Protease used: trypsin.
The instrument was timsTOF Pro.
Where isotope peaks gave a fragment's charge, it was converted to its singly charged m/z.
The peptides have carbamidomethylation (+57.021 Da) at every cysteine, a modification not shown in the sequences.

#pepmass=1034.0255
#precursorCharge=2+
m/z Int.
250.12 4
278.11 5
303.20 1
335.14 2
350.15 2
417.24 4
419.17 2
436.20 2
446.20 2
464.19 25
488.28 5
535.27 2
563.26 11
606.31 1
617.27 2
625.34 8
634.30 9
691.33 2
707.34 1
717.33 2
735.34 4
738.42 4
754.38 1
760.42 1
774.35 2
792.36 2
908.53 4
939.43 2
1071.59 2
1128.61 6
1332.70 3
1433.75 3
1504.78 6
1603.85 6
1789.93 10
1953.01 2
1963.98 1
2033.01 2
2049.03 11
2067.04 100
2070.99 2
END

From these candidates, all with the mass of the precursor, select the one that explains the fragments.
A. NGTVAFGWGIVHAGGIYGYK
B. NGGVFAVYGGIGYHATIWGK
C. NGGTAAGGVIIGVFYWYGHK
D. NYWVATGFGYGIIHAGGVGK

D, i.e. NYWVATGFGYGIIHAGGVGK.

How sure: 99%
Ion assignments:
  250.12 a2
  278.11 b2
  303.20 y3
  350.15 int YW
  417.24 y5
  436.20 a3
  464.19 b3
  488.28 y6
  563.26 b4
  606.31 a5
  617.27 b5-NH3
  625.34 y7
  634.30 b5
  707.34 a6
  717.33 b6-H2O
  735.34 b6
  738.42 y8
  774.35 b7-H2O
  792.36 b7
  908.53 y10
  939.43 b8
  1071.59 y11
  1128.61 y12
  1332.70 y14
  1433.75 y15
  1504.78 y16
  1603.85 y17
  1789.93 y18
  1953.01 y19
  2067.04 parent